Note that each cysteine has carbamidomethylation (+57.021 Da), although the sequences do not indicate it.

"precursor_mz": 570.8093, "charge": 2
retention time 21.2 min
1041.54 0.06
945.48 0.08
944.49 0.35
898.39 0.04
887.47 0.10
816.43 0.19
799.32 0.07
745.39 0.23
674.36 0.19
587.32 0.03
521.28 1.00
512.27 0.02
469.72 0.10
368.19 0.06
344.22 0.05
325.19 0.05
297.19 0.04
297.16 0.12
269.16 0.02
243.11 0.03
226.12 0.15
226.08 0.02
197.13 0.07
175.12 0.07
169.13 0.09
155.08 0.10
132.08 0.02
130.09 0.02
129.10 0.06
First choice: VPGAAASNQAVR
Confidence in the match: 99%
Matched intensity: 85%
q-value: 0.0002
Protein match: Adenylate cyclase, putative (BN1205_018150, V4ZW36)
Organism: Toxoplasma gondii
Measured neutral mass: 1139.604 Da
Order not shown by the fragments: N8-V11
Ion assignments: internal-PG = 155.08; a2 = 169.13; y1 = 175.12; b2 = 197.13; internal-PGA = 226.12; internal-NQ = 243.11; internal-PGAA = 297.16; b4 = 325.19; internal-PGAAA = 368.19; y11-18^2 = 512.27; y11^2 = 521.28; y5 = 587.32; y6 = 674.36; y7 = 745.39; y8 = 816.43; y9 = 887.47; y10 = 944.49; y11 = 1041.54

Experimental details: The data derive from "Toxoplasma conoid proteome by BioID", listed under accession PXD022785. This one is from Toxoplasma gondii RH. Experimental condition: strain: RH Δku80 TATi; material: tachyzoites; treatment: biotin; dose: 150 µM; time: 24 h; medium: ED1 medium in human foreskin fibroblasts; extract: streptavidin pulldown. Proteins were proteolysed with trypsin. MS used: Q Exactive.